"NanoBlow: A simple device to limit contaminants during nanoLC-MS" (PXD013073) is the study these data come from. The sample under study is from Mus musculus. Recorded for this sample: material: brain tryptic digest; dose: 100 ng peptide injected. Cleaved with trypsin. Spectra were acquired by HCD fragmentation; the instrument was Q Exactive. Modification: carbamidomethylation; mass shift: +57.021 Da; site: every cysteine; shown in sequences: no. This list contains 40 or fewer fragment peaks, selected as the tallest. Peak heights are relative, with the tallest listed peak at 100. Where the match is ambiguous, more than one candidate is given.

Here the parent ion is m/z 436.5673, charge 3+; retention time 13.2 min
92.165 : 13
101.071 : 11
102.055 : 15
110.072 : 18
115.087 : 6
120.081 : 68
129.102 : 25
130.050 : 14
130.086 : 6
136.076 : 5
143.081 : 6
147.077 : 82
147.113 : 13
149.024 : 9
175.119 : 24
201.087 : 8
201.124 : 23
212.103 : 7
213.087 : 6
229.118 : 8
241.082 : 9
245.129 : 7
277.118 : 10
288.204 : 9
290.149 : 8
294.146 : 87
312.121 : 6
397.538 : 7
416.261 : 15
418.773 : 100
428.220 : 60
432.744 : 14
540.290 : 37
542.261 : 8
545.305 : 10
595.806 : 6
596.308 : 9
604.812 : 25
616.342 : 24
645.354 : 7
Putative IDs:
#1 VESQHGIERPR | very likely, 90%
Modifications: none
Theoretical neutral mass: 1306.6742 Da
Matched intensity: 23%
Backbone bonds with an ion: 4 of 10
Protein: Protein piccolo (Pclo, Q9QYX7)
Species: Mus musculus
Neutral mass: 1306.680 Da
Order not fixed by the main ion series: S3-Q4, H5-P10
Annotation: {"540.290": "y9^2", "604.812": "y10^2", "175.119": "y1", "201.124": "a2", "110.072": "imm H", "102.055": "imm E", "432.744": "y7^2", "101.071": "imm Q", "596.308": "y10-18^2 13C", "229.118": "b2", "595.806": "y10-18^2"}